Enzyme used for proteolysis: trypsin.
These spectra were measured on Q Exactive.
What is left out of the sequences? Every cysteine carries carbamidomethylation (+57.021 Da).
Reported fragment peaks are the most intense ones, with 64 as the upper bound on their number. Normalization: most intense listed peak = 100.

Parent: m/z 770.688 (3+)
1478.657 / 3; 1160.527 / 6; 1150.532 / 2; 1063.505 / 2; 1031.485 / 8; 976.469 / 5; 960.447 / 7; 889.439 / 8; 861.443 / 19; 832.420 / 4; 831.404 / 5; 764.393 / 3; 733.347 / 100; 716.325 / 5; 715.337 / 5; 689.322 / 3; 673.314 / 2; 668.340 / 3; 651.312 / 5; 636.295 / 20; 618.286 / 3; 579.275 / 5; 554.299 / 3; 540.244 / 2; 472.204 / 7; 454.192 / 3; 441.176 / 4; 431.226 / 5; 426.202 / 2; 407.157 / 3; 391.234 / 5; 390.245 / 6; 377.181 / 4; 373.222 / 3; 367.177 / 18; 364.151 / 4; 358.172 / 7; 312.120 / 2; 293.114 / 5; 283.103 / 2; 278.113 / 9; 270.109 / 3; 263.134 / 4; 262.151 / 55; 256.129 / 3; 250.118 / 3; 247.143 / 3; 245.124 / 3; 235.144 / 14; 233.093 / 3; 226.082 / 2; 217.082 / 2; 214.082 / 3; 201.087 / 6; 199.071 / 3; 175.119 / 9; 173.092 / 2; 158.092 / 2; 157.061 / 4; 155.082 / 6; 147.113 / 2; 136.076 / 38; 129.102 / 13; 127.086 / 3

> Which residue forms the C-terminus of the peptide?
R = arginine.

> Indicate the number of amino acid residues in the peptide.
Number of residues: 21.

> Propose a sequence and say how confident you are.
KYVYNYEAESSSGVPGTTDSR
Probability correct: 0.99
Also possible: nothing close

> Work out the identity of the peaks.
- y7+, 733.347
- y2+, 262.151
- imm(Y), 136.076
- y6+, 636.295
- y7++, 367.177
- int. YN, 278.113
- y1+, 175.119
- y9+, 889.439
- b8+, 1031.485
- b7+, 960.447
- int. PGTTD, 472.204
- y7-H2O++, 358.172
- b9+, 1160.527
- int. PG, 155.082
- int. EA, 201.087
- y5+, 579.275
- y7-NH3+, 716.325
- y7-H2O+, 715.337
- y10+, 976.469
- int. YE, 293.114
- b3+, 391.234
- b6+, 831.404
- b5-NH3+, 651.312
- y3+, 377.181
- y8+, 832.420
- int. YNY, 441.176
- int. YEA, 364.151
- b5+, 668.340
- b13+, 1478.657
- b4+, 554.299
- y2-NH3+, 245.124
- int. NYE, 407.157
- int. PGT, 256.129
- y6-H2O+, 618.286
- int. ES-H2O, 199.071
- int. YN-CO, 250.118
- b3-H2O+, 373.222
- int. PG-CO, 127.086
- y1-NH3+, 158.092
- int. YVYN, 540.244
- y12+, 1150.532
- int. EA-CO, 173.092
- y11+, 1063.505
- int. ES, 217.082
- int. YVY, 426.202